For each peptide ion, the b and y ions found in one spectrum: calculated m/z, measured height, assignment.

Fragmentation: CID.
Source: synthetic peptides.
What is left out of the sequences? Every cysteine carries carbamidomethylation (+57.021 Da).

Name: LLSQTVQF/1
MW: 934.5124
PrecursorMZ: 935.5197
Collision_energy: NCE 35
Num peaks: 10
294.14 4 y2
314.21 6 b3
393.21 1 y3
442.27 9 b4
494.26 8 y4
543.31 14 b5
622.32 9 y5
642.38 100 b6
709.35 29 y6
770.44 80 b7

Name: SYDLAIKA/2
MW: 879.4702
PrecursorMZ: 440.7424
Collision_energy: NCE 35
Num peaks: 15
218.15 24 y2
251.10 32 b2
315.69 1 y6 2+
331.23 16 y3
366.13 23 b3
396.22 32 b7 2+
397.23 1 y7 2+
402.27 23 y4
479.21 10 b4
515.36 19 y5
550.25 17 b5
630.38 100 y6
663.33 45 b6
791.43 10 b7
793.45 1 y7

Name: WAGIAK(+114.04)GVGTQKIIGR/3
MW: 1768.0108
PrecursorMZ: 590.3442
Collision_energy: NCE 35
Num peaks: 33
229.66 9 y4 2+
232.14 3 y2
258.12 13 b2
315.15 9 b3
345.22 4 y3
357.73 1 y6 2+
371.21 1 b6 2+
399.72 2 b7 2+
408.26 5 y7 2+
428.23 9 b4
436.77 10 y8 2+
449.25 1 b8 2+
458.31 8 y4
486.30 4 y9 2+
499.27 5 b5
514.81 26 y10 2+
528.29 8 b10 2+
635.88 12 y11 2+
656.36 2 b12 2+
671.40 46 y12 2+
712.90 2 b13 2+
714.46 2 y6
727.94 7 y13 2+
741.40 6 b6
756.45 100 y14 2+
769.45 1 b14 2+
791.97 22 y15 2+
797.96 10 b15 2+
798.43 9 b7
872.53 3 y8
897.49 2 b8
954.52 1 b9
1028.62 2 y10

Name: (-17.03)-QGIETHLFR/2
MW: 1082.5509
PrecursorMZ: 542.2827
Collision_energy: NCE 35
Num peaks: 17
175.12 13 y1
282.14 12 b3
286.67 15 y4 2+
322.19 85 y2
337.19 38 y5 2+
401.71 12 y6 2+
411.19 9 b4
435.27 88 y3
458.26 7 y7 2+
486.77 2 y8 2+
512.24 16 b5
572.33 100 y4
649.29 44 b6
673.38 82 y5
762.38 45 b7
802.42 14 y6
909.45 24 b8

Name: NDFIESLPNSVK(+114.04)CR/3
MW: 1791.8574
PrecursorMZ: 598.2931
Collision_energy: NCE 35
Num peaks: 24
230.08 16 b2
289.15 1 y3 2+
335.15 3 y2
377.15 54 b3
382.20 2 y5 2+
439.22 2 y6 2+
487.75 86 y7 2+
490.23 24 b4
544.29 15 y8 2+
577.29 17 y3
587.80 27 y9 2+
619.27 7 b5
652.32 90 y10 2+
676.36 3 y4
706.30 3 b6
708.87 100 y11 2+
729.86 1 b12 2+
763.39 2 y5
782.40 95 y12 2+
809.88 1 b13 2+
819.39 5 b7
839.91 8 y13 2+
877.43 1 y6
974.48 14 y7

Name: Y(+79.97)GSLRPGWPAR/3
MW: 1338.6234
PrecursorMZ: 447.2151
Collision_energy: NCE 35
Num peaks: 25
172.11 13 y3 2+
175.12 4 y1
246.16 5 y2
265.15 3 y4 2+
301.06 100 b2
329.14 11 b5 2+
342.18 81 y6 2+
343.21 67 y3
377.67 4 b6 2+
388.09 13 b3
406.18 10 b7 2+
420.24 38 y7 2+
476.78 52 y8 2+
499.22 56 b8 2+
501.17 2 b4
520.29 31 y9 2+
529.29 7 y4
547.74 2 b9 2+
548.80 14 y10 2+
583.26 4 b10 2+
586.31 4 y5
657.28 27 b5
683.36 11 y6
811.35 2 b7
997.43 2 b8

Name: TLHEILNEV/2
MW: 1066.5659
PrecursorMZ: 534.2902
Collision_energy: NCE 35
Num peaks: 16
215.14 2 b2
247.13 6 y2
352.20 3 b3
361.17 12 y3
411.23 5 b7 2+
427.22 3 y7 2+
474.26 11 y4
475.75 100 b8 2+
481.24 4 b4
587.34 1 y5
594.32 21 b5
707.41 32 b6
716.38 1 y6
821.45 27 b7
853.44 3 y7
950.49 27 b8

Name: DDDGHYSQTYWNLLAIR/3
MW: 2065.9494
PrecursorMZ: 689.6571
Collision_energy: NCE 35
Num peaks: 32
236.67 1 y4 2+
288.20 13 y2
350.23 4 y6 2+
359.24 45 y3
443.27 20 y7 2+
459.66 3 b8 2+
472.32 78 y4
510.19 14 b9 2+
524.80 12 y8 2+
540.17 3 b5
575.32 12 y9 2+
585.41 34 y5
591.72 30 b10 2+
639.35 8 y10 2+
682.87 5 y11 2+
684.76 2 b11 2+
699.45 53 y6
703.23 4 b6
741.78 28 b12 2+
790.26 17 b7
798.32 100 b13 2+
832.93 5 y13 2+
854.87 55 b14 2+
861.44 3 y14 2+
885.53 64 y7
890.38 42 b15 2+
918.32 13 b8
946.93 34 b16 2+
1019.37 13 b9
1048.59 7 y8
1149.64 13 y9
1182.43 19 b10